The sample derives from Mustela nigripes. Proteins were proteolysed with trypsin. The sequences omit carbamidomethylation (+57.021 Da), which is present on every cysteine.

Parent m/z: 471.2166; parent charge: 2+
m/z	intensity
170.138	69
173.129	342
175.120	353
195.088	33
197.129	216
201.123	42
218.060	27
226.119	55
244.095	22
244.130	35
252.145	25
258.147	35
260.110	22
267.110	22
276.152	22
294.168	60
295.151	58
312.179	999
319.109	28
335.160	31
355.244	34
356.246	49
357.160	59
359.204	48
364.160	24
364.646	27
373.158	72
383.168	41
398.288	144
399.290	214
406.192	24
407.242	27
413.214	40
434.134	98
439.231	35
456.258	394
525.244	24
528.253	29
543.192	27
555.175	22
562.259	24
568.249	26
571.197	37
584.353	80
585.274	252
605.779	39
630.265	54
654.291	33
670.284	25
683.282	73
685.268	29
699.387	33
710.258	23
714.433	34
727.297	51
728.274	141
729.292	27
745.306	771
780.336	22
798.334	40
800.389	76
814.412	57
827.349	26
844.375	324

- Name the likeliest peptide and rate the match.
  PVCGTDHR
Confidence in the match: 99%

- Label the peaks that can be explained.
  {"y1": 175.120, "b2": 197.129, "int CG": 218.060, "y2-H2O": 294.168, "y2-NH3": 295.151, "y2": 312.179, "int CGT": 319.109, "b3": 357.160, "y6-NH3 2+": 364.646, "y6 2+": 373.158, "int CGTD": 434.134, "y4": 528.253, "y5-NH3": 568.249, "y5": 585.274, "y6-H2O": 727.297, "y6-NH3": 728.274, "y6": 745.306, "y7-NH3": 827.349, "y7": 844.375}